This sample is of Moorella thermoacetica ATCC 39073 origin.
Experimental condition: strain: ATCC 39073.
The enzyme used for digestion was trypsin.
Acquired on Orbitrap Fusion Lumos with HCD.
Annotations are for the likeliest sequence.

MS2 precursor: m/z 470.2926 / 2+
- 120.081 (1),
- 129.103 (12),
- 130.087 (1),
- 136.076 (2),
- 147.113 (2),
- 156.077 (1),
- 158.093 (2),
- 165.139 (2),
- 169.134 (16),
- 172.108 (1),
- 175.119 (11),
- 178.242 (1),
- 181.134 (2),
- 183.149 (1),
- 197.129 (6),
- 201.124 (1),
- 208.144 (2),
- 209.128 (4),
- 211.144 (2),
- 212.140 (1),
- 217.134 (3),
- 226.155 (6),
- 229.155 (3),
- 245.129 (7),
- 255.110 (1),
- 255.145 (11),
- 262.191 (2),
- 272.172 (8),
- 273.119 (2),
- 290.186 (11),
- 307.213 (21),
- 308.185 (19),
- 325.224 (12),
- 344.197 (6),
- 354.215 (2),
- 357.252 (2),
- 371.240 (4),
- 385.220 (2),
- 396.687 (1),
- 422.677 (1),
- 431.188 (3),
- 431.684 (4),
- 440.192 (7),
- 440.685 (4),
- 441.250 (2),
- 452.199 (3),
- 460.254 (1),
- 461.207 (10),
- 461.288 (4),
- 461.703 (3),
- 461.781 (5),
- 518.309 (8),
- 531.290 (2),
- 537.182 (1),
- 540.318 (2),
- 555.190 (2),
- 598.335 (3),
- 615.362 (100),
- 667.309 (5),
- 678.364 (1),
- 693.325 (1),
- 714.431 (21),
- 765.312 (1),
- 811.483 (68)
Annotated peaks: 175.119: y1 +R, 272.172: y2 +P, 371.240: y3 +V, 518.309: y4 +F, 615.362: y5 +P, 308.185: y5++, 714.431: y6 +V, 811.483: y7 +P, 226.155: b2 +KP, 325.224: b3 +V, 158.093: y1-NH3, 255.145: y2-NH3, 354.215: y3-NH3, 598.335: y5-NH3, 208.144: b2-H2O, 209.128: b2-NH3, 307.213: b3-H2O, 461.288: prec-H2O++, 461.781: prec-NH3++, 169.134: int PV-CO, 197.129: int PV, 217.134: int PF-CO, 245.129: int PF, 344.197: int VPF, 441.250: int PVPF, 540.318: int PVPFV, 120.081: immonium F
Putative IDs:
#1 KPVPFVPR (0.99)
Modifications: none
Error: +0.5 ppm
Backbone bonds with an ion: 7 of 7
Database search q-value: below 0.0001
Observed mass: 938.571 Da